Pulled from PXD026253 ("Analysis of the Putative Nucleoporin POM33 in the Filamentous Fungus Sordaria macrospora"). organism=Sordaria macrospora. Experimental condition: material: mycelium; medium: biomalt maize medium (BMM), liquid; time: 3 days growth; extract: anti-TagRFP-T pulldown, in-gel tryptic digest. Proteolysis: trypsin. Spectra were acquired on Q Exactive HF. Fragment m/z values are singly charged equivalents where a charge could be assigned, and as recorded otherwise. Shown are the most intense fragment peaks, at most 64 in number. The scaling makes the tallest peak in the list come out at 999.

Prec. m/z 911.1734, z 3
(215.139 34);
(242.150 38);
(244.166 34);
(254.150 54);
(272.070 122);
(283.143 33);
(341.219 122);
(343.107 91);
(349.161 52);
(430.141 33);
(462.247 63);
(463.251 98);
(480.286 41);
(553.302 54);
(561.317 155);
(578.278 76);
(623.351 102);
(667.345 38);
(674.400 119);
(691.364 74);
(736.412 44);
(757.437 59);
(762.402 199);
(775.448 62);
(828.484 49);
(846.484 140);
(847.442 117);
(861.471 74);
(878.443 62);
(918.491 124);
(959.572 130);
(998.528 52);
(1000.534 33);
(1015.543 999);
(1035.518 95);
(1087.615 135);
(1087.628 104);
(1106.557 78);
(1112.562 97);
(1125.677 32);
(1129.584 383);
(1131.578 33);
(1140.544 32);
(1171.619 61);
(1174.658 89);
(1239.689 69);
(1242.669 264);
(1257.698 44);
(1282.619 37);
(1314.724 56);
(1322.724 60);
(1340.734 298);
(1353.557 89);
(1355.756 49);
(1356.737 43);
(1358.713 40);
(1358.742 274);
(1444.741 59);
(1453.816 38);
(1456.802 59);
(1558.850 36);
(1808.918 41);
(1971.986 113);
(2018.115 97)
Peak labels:
463.251,y(4)
578.278,y(5)
691.364,y(6)
762.402,y(7)
861.471,y(8)
918.491,y(9)
1015.543,y(10)
1129.584,y(11)
1242.669,y(12)
1355.756,y(13)
1456.802,y(14)
349.161,b(3)
462.247,b(4)
561.317,b(5)
674.400,b(6)
775.448,b(7)
846.484,b(8)
959.572,b(9)
480.286,b(9) 2+
1087.628,b(10)
1174.658,b(11)
1112.562,y(11)-NH3
757.437,b(7)-H2O
1257.698,b(12)-H2O
1358.742,b(13)-H2O
736.412,b(14)-H2O 2+
215.139,internal-LT
242.150,internal-LQ
254.150,internal-PGV
341.219,internal-LLN
553.302,internal-PGVALD
Likeliest peptide: PNHLVLTALQSTTLLNPGVALDTTNK
Probability correct: 99%
Calculated mass: 2730.4916 Da
Precursor mass error: +2.5 ppm
Matched intensity: 64%
Protein match: Dihydroxyacetone kinase (SMACR_02626, A0A8S9A4M4)
Protein's organism: Sordaria macrospora
Peptide ends: one end was not made by the enzyme